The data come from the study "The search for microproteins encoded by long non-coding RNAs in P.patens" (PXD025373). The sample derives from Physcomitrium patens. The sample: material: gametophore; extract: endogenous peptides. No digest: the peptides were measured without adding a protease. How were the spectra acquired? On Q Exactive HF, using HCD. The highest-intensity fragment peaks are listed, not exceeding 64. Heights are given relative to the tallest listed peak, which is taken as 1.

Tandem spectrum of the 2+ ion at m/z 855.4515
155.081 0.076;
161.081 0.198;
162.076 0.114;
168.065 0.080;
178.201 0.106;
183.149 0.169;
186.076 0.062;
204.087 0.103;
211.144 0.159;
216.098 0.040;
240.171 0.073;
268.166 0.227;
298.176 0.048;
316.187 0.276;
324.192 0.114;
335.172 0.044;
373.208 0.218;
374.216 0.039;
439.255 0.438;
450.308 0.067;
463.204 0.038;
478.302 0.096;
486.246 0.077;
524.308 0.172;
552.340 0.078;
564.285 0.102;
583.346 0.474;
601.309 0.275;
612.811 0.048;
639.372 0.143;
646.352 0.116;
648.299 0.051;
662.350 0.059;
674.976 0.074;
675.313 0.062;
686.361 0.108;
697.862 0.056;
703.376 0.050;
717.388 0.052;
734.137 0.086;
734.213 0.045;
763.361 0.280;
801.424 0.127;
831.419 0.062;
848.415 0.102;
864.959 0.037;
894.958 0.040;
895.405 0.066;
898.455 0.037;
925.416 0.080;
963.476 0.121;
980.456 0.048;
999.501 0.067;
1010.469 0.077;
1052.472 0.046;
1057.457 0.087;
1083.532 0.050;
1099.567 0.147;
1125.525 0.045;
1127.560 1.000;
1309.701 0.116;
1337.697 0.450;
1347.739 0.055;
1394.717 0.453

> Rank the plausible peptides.
TGGFPRPANTQPLGPIS (prob. 0.99)

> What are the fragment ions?
316.187 is y(3), 373.208 is y(4), 583.346 is y(6), 1347.739 is y(13), 216.098 is b(3), 898.455 is b(9), 999.501 is b(10), 1127.560 is b(11), 564.285 is b(11)++, 612.811 is b(12)++, 1337.697 is b(13), 1394.717 is b(14), 697.862 is b(14)++, 298.176 is y(3)-H2O, 1099.567 is a(11), 1309.701 is a(13), 268.166 is int(PLG), 478.302 is int(PLGPI)